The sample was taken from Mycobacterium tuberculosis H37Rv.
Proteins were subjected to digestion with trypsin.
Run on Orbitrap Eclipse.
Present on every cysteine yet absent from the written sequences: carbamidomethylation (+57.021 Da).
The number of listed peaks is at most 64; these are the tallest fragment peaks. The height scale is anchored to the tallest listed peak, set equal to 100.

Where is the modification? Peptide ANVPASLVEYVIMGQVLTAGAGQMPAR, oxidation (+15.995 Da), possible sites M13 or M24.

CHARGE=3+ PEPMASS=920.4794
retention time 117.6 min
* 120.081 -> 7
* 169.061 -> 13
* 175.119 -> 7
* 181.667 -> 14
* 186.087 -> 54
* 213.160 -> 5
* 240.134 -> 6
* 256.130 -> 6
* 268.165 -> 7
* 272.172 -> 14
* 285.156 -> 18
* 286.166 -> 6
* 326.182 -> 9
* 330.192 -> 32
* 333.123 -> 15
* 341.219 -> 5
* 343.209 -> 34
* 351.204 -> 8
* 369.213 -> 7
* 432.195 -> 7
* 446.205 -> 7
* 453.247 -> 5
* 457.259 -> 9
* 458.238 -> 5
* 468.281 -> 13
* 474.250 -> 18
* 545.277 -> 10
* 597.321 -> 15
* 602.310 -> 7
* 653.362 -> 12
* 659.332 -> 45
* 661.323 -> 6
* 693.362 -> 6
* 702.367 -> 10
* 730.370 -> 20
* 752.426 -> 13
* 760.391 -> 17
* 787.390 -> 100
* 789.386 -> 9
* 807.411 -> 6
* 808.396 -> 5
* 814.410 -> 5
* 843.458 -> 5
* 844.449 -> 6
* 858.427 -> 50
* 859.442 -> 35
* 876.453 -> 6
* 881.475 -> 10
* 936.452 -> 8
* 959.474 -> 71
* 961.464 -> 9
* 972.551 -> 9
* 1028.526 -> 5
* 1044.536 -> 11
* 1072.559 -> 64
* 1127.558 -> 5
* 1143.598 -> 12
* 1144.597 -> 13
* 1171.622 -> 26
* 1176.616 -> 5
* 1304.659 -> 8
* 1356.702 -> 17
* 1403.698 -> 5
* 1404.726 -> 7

Fits M13, not M24: y8+ at 787.390, y10+ at 959.474 and y11+ at 1072.559. The answer is M13, corresponding to ANVPASLVEYVIM[+15.9949]GQVLTAGAGQMPAR.

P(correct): 0.99
Labelled peaks: [(169.061, "b2-NH3+"), (175.119, "y1+"), (186.087, "b2+"), (213.160, "int(LV)"), (256.130, "int(PAS)"), (268.165, "int(VPA)"), (285.156, "b3+"), (326.182, "y3-NH3+"), (333.123, "int(M[+15.9949]GQ)"), (341.219, "int(QVL)"), (343.209, "y3+"), (369.213, "int(PASL)"), (432.195, "int(M[+15.9949]GQV)"), (446.205, "int(IM[+15.9949]GQ)"), (453.247, "b5+"), (468.281, "int(PASLV)"), (474.250, "y4+"), (597.321, "int(PASLVE)"), (602.310, "y5+"), (653.362, "b7+"), (659.332, "y6+"), (730.370, "y7+"), (752.426, "b8+"), (787.390, "y8+"), (858.427, "y9+"), (881.475, "b9+"), (959.474, "y10+"), (1044.536, "b10+"), (1072.559, "y11+"), (1143.598, "b11+"), (1144.597, "b11+ M+1"), (1171.622, "y12+"), (1356.702, "y14+")]